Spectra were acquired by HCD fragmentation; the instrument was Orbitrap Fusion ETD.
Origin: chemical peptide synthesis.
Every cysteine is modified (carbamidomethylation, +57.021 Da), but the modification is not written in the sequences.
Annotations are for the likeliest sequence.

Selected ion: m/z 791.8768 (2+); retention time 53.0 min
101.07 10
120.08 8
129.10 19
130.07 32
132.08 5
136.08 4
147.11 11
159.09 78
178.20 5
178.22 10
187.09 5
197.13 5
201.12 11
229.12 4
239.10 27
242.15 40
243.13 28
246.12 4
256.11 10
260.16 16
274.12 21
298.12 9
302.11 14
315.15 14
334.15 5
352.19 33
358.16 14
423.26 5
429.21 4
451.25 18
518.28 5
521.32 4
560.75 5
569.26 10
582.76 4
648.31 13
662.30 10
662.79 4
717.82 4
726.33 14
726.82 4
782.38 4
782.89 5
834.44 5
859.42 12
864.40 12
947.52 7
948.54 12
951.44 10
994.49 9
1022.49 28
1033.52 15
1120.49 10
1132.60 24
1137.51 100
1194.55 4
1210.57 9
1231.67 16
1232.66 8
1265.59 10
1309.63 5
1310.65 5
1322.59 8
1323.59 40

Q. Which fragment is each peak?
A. y2 = 260.16, y9 = 1210.57, y10 = 1309.63, b2 = 274.12, b7 = 859.42, b8 = 1022.49, b9 = 1137.51, b9++ = 569.26, b10 = 1323.59, b10++ = 662.30, b11++ = 726.33, y2-H2O = 242.15, y2-NH3 = 243.13, y3-NH3 = 429.21, b2-H2O = 256.11, b9-NH3 = 1120.49, b9-NH3++ = 560.75, b11-NH3++ = 717.82, a2 = 246.12, a8 = 994.49, internal DW = 302.11, internal WQ = 315.15, imm. Q = 101.07, imm. Y = 136.08, imm. W = 159.09, b10++ isotope = 662.79, b11++ isotope = 726.82, y10 isotope = 1310.65

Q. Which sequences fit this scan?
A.
* WSVGRSWYDWQL: 99%